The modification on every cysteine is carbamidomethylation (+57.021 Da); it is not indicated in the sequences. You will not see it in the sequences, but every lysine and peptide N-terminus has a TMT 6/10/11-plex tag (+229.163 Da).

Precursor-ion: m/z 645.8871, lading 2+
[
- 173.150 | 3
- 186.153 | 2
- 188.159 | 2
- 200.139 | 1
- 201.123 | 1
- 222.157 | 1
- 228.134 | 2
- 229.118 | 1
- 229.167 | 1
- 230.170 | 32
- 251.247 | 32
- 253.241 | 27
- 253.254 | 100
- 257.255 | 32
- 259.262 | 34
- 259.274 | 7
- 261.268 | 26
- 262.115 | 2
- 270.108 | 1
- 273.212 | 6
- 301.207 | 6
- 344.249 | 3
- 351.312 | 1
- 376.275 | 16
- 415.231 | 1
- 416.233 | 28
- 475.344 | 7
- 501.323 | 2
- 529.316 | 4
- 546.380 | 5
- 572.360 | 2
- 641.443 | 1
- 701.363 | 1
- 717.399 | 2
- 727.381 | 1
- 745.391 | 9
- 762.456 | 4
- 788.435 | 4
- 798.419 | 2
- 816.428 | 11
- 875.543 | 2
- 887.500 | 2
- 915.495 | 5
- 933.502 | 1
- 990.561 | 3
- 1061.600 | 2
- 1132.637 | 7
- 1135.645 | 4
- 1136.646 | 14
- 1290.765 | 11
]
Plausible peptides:
* ADIDTAVK 0.99
Mods: only the fixed ones
Elemental formula: C51[13C]8H101N11[15N]2O18
Precursor error: -0.0 ppm
Explained intensity: 34%
Backbone bonds with an ion: 6 of 7
Stretches of unproven order: D4-T5
Peak annotations: 376.275 y1+ | 475.344 y2+ | 546.380 y3+ | 762.456 y5+ | 875.543 y6+ | 990.561 y7+ | 301.207 b1+ | 416.233 b2+ | 529.316 b3+ | 745.391 b5+ | 816.428 b6+ | 915.495 b7+ | 727.381 b5-H2O+ | 798.419 b6-H2O+ | 273.212 a1+ | 501.323 a3+ | 717.399 a5+ | 788.435 a6+ | 887.500 a7+ | 1290.765 prec+ | 230.170 whole tag

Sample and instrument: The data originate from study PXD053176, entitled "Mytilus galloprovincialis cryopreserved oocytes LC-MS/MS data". Sample origin: Mytilus galloprovincialis. The sample: material: oocytes; multiplexed conditions: seawater control, DMSO 1.5 M, ethylene glycol 1.5 M, each cryoprotectant with flash freezing or monitored slow freezing; fraction: 3. Digestion protease: trypsin. Instrument | LTQ Orbitrap Elite.